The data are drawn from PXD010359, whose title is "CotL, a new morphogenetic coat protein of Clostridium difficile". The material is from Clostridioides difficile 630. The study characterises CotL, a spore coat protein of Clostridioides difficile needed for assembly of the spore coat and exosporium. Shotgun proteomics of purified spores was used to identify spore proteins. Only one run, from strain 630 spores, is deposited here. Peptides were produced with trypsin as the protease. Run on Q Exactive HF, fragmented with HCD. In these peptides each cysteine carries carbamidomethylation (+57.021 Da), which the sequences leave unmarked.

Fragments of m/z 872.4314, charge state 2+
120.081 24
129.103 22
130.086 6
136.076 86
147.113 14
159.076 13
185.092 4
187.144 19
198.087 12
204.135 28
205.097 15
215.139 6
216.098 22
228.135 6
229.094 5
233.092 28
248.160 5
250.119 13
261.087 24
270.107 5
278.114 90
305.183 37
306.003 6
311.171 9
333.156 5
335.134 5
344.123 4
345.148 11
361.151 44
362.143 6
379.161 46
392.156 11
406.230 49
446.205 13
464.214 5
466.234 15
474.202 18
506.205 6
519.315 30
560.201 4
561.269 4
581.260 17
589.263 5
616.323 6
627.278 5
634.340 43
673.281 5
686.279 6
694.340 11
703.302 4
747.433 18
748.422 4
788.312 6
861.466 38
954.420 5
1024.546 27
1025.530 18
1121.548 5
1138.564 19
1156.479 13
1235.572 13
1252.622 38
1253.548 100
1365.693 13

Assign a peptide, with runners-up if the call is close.
YNTLNNYNIDLTTGK
Confidence: very high

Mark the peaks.
y1 at 147.11, y2 at 204.14, y3 at 305.18, y4 at 406.23, y5 at 519.32, y6 at 634.34, y7 at 747.43, y8 at 861.47, y9 at 1024.55, y10 at 1138.56, y11 at 1252.62, y12 at 1365.69, b2 at 278.11, b3 at 379.16, y1-18 at 129.10, y1-17 at 130.09, y6-18 at 616.32, y10-17 at 1121.55, y10-17(2+) at 561.27, y11-17 at 1235.57, b2-17 at 261.09, b3-18 at 361.15, b5-17 at 589.26, b6-17 at 703.30, a2 at 250.12, internal TG at 159.08, internal TL-28 at 187.14, internal NT-18 at 198.09, internal TL at 215.14, internal NT at 216.10, internal LN at 228.14, internal NN at 229.09, internal NNY at 392.16, imm. Y at 136.08
Probable co-eluting peptide: FGTGEPSDEMIDSMTK [z=2] - b2 at 205.10, y2 at 248.16, y4 at 466.23, y5 at 581.26, y6 at 694.34, y10 at 1156.48